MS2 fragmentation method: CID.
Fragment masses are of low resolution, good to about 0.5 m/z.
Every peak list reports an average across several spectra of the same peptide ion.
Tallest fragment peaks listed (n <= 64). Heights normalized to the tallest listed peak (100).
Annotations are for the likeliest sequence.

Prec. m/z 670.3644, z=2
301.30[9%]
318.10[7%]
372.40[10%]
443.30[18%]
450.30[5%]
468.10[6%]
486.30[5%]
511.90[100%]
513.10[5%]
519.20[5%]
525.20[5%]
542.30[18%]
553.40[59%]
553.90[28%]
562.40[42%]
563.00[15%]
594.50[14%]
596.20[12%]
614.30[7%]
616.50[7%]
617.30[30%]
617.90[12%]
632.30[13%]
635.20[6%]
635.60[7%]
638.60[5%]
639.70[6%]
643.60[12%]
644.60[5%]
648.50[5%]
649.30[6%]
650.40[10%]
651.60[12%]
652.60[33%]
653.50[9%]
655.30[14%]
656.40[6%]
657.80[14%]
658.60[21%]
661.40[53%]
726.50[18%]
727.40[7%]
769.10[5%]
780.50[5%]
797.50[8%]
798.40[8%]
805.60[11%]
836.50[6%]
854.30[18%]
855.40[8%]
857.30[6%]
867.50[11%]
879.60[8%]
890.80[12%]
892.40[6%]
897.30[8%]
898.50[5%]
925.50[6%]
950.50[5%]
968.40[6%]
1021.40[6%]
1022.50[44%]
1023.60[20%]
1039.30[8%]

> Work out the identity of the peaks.
y3 +GPK 301.30, y4 +A 372.40, y5 +A 443.30, y6 +V 542.30, y7 +L 655.30, y8 +A 726.50, y9 +A 797.50, y10 +G 854.30, y11 +A 925.50, y12 +P 1022.50, y12^2 511.90, y13^2 +T 562.40, b3 +TDT 318.10, b5 +PA 486.30, b7 +GA 614.30, b9 +AL 798.40, b10 +V 897.30, b11 +A 968.40, b12 +A 1039.30, y13-18^2 553.40, b5-18 468.10, b7-18 596.20, b11-18 950.50, b12-18 1021.40, precursor-18^2 661.40, y7 iso1 656.40, y8 iso1 727.40, y10 iso1 855.40, y12 iso1 1023.60

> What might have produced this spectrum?
TDTPAGAALVAAGPK [confident, 99%]

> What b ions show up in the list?
b3, b5, b7, b9, b10, b11 and b12.

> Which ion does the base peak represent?
m/z 511.90: y12^2, the last 12 residues (PAGAALVAAGPK), charge 2+.